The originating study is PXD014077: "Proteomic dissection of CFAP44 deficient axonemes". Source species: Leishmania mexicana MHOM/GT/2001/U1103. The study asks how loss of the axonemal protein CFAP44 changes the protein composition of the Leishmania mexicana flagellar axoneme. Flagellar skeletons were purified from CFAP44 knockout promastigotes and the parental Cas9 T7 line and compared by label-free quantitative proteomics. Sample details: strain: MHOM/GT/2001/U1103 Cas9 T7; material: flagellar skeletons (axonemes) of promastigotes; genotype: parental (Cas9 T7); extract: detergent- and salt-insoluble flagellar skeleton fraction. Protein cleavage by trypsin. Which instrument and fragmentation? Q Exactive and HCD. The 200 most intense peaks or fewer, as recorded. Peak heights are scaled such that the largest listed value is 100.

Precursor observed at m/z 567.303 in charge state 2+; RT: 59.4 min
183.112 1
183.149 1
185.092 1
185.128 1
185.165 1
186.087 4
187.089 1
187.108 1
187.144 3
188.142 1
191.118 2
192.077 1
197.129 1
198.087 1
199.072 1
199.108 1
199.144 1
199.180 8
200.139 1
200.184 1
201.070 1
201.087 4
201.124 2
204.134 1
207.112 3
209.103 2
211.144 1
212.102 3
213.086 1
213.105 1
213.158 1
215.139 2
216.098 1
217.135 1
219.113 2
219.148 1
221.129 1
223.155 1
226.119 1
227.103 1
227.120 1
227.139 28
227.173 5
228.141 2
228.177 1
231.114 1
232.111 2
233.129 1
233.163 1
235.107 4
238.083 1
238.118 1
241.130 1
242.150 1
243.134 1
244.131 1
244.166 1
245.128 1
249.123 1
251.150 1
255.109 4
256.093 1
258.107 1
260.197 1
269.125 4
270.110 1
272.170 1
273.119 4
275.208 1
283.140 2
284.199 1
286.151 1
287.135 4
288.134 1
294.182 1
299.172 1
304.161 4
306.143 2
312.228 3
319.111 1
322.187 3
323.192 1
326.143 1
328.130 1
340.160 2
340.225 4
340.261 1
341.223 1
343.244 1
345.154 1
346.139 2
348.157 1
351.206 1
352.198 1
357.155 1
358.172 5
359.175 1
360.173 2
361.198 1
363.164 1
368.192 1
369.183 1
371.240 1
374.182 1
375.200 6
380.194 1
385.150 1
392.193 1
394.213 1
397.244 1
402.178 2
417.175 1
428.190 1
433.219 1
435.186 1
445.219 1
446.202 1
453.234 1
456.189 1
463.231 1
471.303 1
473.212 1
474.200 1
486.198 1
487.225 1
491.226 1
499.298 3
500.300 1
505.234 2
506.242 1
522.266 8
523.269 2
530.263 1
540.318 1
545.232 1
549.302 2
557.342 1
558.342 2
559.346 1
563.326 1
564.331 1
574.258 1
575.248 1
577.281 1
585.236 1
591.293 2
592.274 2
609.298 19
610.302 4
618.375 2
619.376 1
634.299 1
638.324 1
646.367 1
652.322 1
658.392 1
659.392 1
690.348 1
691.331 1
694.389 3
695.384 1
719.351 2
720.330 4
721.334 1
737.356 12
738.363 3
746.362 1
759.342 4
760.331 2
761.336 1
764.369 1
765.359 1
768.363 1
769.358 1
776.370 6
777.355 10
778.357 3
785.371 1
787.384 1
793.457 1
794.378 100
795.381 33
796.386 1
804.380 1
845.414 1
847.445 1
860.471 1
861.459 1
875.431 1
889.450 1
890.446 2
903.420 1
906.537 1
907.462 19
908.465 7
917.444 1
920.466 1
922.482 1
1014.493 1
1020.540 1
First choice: [Acetyl]-ALIGQSFAER, 99%
Molecular formula: C50H80N14O16
Bonds covered: 8 of 9
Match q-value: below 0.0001
Observed mass: 1132.591 Da
Peak annotations: int(GQ) (186.09) | int(GQ) M+1 (187.09) | int(FA-CO) (191.12) | int(QS-H2O) (198.09) | a2 (199.14) | int(LI-CO) (199.18) | int(LI-CO) M+1 (200.18) | int(AE) (201.09) | int(SF-CO) (207.11) | int(QS) (216.10) | int(FA) (219.11) | b2 (227.14) | int(LI) (227.17) | b2 M+1 (228.14) | int(LI) M+1 (228.18) | int(SF) (235.11) | int(GQS-H2O) (255.11) | int(GQS) (273.12) | int(LIG) (284.20) | y2-H2O (286.15) | y2-NH3 (287.14) | int(SFA-H2O) (288.13) | int(IGQ) (299.17) | y2 (304.16) | int(SFA) (306.14) | a3 (312.23) | b3 (340.23) | int(QSF-H2O) (345.15) | int(FAE) (348.16) | y3-NH3 (358.17) | y3-NH3 M+1 (359.18) | y6-H2O++ (360.17) | int(QSF) (363.16) | y6++ (369.18) | y3 (375.20) | b4 (397.24) | int(SFAE) (435.19) | y4 (522.27) | y4 M+1 (523.27) | y5-H2O (591.29) | y5-NH3 (592.27) | y5 (609.30) | y5 M+1 (610.30) | y6-H2O (719.35) | y6-NH3 (720.33) | y6-NH3 M+1 (721.33) | y6 (737.36) | y6 M+1 (738.36) | y7-H2O (776.37) | y7-NH3 (777.36) | y7-NH3 M+1 (778.36) | y7 (794.38) | y7 M+1 (795.38) | y7 M+2 (796.39) | y8-H2O (889.45) | y8 (907.46) | y8 M+1 (908.47) | y9 (1020.54)